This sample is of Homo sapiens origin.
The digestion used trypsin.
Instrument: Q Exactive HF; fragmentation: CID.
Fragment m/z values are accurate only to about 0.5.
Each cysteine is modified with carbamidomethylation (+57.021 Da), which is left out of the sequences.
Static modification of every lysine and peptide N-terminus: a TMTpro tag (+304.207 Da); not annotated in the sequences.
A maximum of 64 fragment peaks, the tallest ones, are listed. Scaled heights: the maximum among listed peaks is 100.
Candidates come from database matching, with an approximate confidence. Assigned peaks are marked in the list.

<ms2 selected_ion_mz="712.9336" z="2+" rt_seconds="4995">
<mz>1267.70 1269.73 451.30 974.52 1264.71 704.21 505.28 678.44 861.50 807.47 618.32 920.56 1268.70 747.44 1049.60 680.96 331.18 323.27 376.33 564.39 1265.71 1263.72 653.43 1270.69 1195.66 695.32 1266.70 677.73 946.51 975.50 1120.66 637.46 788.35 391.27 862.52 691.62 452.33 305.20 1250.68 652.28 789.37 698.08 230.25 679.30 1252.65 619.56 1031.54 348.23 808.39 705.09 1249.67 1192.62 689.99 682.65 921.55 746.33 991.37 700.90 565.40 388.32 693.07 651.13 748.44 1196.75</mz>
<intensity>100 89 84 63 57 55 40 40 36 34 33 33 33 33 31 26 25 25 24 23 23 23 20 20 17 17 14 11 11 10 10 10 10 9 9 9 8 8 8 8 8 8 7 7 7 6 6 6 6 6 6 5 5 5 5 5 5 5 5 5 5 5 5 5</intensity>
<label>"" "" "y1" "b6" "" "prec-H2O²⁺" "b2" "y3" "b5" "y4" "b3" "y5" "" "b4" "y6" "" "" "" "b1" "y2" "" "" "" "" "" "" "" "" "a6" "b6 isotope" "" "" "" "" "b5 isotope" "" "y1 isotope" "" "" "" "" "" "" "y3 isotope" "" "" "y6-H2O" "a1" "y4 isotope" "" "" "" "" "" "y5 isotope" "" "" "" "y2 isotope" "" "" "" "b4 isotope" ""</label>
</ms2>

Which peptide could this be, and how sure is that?
1. AEIENIK 99%

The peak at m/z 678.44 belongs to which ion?
m/z 678.44 is identified as y3, representing the last 3 residues (NIK), charge 1+.

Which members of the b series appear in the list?
b1, b2, b3, b4, b5 and b6.

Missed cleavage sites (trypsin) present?
No.

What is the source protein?
Keratin, type II cytoskeletal 4 (KRT4, P19013), residues 367 to 373; it is shared, with other genes numbering 1.